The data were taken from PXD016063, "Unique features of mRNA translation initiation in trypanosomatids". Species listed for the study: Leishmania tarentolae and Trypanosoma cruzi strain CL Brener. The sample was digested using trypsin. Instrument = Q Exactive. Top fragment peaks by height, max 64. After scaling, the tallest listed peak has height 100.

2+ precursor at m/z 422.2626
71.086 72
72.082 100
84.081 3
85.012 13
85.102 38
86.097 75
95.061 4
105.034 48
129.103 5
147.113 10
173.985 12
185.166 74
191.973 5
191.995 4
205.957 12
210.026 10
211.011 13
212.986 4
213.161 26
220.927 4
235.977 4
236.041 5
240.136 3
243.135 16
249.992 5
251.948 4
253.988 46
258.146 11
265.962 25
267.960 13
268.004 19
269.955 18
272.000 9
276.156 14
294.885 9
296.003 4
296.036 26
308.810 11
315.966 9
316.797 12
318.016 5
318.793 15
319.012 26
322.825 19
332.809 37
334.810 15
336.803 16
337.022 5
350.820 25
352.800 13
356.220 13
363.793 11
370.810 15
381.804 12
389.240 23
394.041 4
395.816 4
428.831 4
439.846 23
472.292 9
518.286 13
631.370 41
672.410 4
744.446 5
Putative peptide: VLIELEK [firm]
Modified residues: none
Theoretical neutral mass: 842.5113 Da
Cleavages seen: 6 of 6
Precursor neutral mass: 842.511 Da
Order not fixed by the main ion series: none
Fragment matches:
71.086 72 ?
72.082 100 imm. V
84.081 3 imm. K-NH3
85.012 13 ?
85.102 38 ?
86.097 75 imm. L/I
95.061 4 ?
105.034 48 ?
129.103 5 y1-H2O
147.113 10 y1
173.985 12 ?
185.166 74 a2
191.973 5 ?
191.995 4 ?
205.957 12 ?
210.026 10 ?
211.011 13 ?
212.986 4 ?
213.161 26 b2
220.927 4 ?
235.977 4 ?
236.041 5 ?
240.136 3 ?
243.135 16 ?
249.992 5 ?
251.948 4 ?
253.988 46 ?
258.146 11 y2-H2O
265.962 25 ?
267.960 13 ?
268.004 19 ?
269.955 18 ?
272.000 9 ?
276.156 14 y2
294.885 9 ?
296.003 4 ?
296.036 26 ?
308.810 11 ?
315.966 9 ?
316.797 12 ?
318.016 5 ?
318.793 15 ?
319.012 26 ?
322.825 19 ?
332.809 37 ?
334.810 15 ?
336.803 16 ?
337.022 5 ?
350.820 25 ?
352.800 13 ?
356.220 13 internal-LIE
363.793 11 ?
370.810 15 ?
381.804 12 ?
389.240 23 y3
394.041 4 ?
395.816 4 ?
428.831 4 ?
439.846 23 ?
472.292 9 ?
518.286 13 y4
631.370 41 y5
672.410 4 ?
744.446 5 y6